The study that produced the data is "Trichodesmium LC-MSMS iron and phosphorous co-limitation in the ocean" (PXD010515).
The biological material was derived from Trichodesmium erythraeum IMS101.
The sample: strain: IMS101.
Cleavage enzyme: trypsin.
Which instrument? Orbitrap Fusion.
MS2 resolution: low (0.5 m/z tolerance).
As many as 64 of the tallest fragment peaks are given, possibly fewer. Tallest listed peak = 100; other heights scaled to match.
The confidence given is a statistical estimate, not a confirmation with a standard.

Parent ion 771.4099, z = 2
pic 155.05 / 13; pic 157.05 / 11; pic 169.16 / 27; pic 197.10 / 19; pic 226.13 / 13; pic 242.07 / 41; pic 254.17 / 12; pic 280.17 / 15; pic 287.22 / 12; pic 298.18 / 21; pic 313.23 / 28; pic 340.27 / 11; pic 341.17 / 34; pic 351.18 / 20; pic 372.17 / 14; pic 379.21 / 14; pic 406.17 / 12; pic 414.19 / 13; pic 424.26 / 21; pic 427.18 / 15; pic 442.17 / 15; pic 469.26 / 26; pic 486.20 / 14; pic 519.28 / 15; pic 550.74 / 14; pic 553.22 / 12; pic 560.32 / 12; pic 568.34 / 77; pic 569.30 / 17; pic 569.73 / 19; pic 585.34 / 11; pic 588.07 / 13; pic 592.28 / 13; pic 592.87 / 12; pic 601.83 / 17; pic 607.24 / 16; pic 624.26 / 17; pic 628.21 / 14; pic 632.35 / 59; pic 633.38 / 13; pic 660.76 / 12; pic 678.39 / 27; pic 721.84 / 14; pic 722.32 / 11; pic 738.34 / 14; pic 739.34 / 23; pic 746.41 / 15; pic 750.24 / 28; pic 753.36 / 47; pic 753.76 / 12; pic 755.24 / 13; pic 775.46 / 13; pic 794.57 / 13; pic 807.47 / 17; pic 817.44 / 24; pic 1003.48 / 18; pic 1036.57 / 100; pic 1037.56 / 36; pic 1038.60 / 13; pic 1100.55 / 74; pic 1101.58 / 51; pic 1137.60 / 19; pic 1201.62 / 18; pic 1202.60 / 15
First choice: SGPVTPWGKPALGM[Oxidation]K
Probability correct: 0.99
Modified residues: oxidation on M14; Precursor error: -1.3 ppm; Explained intensity: 33%; Source protein: Large ribosomal subunit protein uL2 (rplB, Q110B0); Protein's organism: Trichodesmium erythraeum
Fragment annotation: y10+ = 1100.55, y6+ = 632.35, y10+ M+1 = 1101.58, b3+ = 242.07, b4+ = 341.17, a4+ = 313.23, y8+ = 817.44, b5-H2O+ = 424.26, y3+ = 351.18, y11+ = 1201.62, y9+ = 1003.48, y11+ M+1 = 1202.60, b5+ = 442.17, y10++ = 550.74, a5+ = 414.19, y6+ M+1 = 633.38